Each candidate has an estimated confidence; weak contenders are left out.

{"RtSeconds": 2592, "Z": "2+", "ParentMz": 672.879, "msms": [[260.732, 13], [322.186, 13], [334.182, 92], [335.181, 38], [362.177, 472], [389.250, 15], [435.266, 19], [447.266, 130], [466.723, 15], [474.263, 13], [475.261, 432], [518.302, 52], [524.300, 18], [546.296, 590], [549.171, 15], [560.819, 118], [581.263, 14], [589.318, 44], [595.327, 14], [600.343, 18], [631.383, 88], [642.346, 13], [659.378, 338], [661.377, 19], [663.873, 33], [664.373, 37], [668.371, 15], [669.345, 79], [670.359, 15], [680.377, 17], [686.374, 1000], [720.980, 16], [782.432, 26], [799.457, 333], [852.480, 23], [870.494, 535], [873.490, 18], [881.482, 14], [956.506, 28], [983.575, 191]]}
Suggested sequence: [Glu->pyro-Glu]-ELHLAIPAEITR (confidence 75%); or another sequence or form (confidence 25%)
Neutral mass: 1343.743 Da
Fragment annotation: a3 at 334.182 | y6-NH3++ at 335.181 | b3 at 362.177 | y3 at 389.250 | internal LHLA at 435.266 | a4 at 447.266 | b4 at 475.261 | a5 at 518.302 | b5 at 546.296 | y10++ at 560.819 | y5 at 589.318 | a6 at 631.383 | b6 at 659.378 | precursor-H2O++ at 663.873 | precursor-H2O++ isotope at 664.373 | y6-H2O at 668.371 | y6-NH3 at 669.345 | y6 at 686.374 | y7-NH3 at 782.432 | y7 at 799.457 | y8-H2O at 852.480 | y8 at 870.494 | b9 at 956.506 | y9 at 983.575

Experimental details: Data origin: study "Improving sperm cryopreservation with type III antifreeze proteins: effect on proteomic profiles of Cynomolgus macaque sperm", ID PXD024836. Conditions of this sample: organism: Macaca fascicularis; material: sperm. enzyme=trypsin. Instrument = timsTOF Pro.